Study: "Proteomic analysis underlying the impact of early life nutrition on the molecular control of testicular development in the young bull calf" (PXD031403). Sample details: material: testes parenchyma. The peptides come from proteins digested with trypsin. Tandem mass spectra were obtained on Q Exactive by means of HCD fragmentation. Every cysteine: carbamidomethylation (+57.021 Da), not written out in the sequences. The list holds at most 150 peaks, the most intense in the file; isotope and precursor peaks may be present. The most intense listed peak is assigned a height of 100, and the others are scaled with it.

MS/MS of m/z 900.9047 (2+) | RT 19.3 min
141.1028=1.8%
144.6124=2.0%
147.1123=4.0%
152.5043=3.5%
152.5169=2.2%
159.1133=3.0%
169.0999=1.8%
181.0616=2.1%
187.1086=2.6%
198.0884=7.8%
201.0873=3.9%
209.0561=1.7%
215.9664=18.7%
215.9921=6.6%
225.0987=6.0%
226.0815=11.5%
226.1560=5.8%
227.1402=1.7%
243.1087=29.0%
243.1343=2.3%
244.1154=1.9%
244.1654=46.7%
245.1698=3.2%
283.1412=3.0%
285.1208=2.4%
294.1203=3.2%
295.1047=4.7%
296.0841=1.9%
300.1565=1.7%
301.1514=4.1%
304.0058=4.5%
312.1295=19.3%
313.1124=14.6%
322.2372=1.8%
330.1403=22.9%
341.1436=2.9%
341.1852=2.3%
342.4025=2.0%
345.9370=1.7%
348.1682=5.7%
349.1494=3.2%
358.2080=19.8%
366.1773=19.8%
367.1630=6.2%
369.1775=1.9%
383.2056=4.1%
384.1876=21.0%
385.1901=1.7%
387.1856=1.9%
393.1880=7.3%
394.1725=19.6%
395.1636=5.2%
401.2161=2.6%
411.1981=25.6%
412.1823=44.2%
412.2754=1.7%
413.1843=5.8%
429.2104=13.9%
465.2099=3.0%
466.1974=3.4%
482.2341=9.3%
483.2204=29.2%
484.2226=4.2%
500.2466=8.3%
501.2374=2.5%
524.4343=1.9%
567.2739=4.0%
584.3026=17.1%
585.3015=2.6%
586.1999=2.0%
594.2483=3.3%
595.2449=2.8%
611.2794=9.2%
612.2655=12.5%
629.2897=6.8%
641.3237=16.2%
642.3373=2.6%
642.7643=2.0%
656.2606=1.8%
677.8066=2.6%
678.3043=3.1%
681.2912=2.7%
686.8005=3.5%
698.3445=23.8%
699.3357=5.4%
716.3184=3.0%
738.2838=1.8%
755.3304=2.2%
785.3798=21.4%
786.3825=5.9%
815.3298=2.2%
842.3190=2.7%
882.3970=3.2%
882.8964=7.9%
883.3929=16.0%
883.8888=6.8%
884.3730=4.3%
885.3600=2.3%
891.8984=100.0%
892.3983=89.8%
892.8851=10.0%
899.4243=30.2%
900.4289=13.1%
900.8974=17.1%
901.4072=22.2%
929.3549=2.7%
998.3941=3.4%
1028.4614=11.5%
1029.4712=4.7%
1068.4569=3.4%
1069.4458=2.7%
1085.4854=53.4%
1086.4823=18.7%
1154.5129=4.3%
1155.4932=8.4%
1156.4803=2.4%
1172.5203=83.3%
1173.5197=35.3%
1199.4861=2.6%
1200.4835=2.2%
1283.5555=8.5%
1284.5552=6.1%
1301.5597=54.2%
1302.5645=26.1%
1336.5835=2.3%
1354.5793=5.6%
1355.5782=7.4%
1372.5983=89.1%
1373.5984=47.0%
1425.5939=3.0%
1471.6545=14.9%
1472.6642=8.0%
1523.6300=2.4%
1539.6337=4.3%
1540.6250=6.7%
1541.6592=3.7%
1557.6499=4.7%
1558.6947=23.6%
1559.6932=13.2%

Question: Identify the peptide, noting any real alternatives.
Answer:
#1 QNSVAESGENSGGPENPK, probability 0.99

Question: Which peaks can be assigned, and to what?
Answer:
- y1, 147.1123
- int SV-28, 159.1133
- int SV, 187.1086
- int AE, 201.0873
- b2-18, 225.0987
- b2-17, 226.0815
- y2-18, 226.1560
- y2-17, 227.1402
- b2, 243.1087
- y2, 244.1654
- y2 iso1, 245.1698
- int NSV-18, 283.1412
- int VAE, 300.1565
- int NSV, 301.1514
- b3-18, 312.1295
- b3-17, 313.1124
- b3, 330.1403
- int PEN, 341.1436
- y3-17, 341.1852
- y3, 358.2080
- int SVAE, 387.1856
- a4, 401.2161
- b4-18, 411.1981
- b4-17, 412.1823
- b4-17 iso1, 413.1843
- b4, 429.2104
- b5-18, 482.2341
- b5-17, 483.2204
- b5-17 iso1, 484.2226
- b5, 500.2466
- y5-17, 567.2739
- y5, 584.3026
- y5 iso1, 585.3015
- b6-18, 611.2794
- b6-17, 612.2655
- b6, 629.2897
- y6, 641.3237
- y13-17^2, 642.7643
- y14^2, 686.8005
- y7, 698.3445
- b7, 716.3184
- b8-18, 755.3304
- y8, 785.3798
- y8 iso1, 786.3825
- y9-17, 882.3970
- b9-18, 884.3730
- b9-17, 885.3600
- precursor-18^2, 891.8984
- precursor-18^2 iso1, 892.3983
- precursor^2, 900.8974
- precursor^2 iso1, 901.4072
- y10, 1028.4614
- y10 iso1, 1029.4712
- y11-17, 1068.4569
- y11, 1085.4854
- y11 iso1, 1086.4823
- y12-18, 1154.5129
- y12-17, 1155.4932
- y12, 1172.5203
- y12 iso1, 1173.5197
- b13-18, 1199.4861
- b13-18 iso1, 1200.4835
- y13-18, 1283.5555
- y13-18 iso1, 1284.5552
- y13, 1301.5597
- y13 iso1, 1302.5645
- y14-18, 1354.5793
- y14-17, 1355.5782
- y14, 1372.5983
- y14 iso1, 1373.5984
- b15-18, 1425.5939
- y15, 1471.6545
- y15 iso1, 1472.6642
- b16-18, 1539.6337
- b16-17, 1540.6250
- y16-17, 1541.6592
- b16, 1557.6499
- y16, 1558.6947
- y16 iso1, 1559.6932

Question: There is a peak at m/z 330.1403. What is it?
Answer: That's b3 at m/z 330.1403, in other words the first 3 residues (QNS), charge 1+.

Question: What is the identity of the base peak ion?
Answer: The peak at m/z 891.8984 is assigned to precursor-18^2, which represents the whole peptide after loss of water.

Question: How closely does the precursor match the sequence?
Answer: Against the calculated m/z of 900.9034, the error is +1.5 ppm.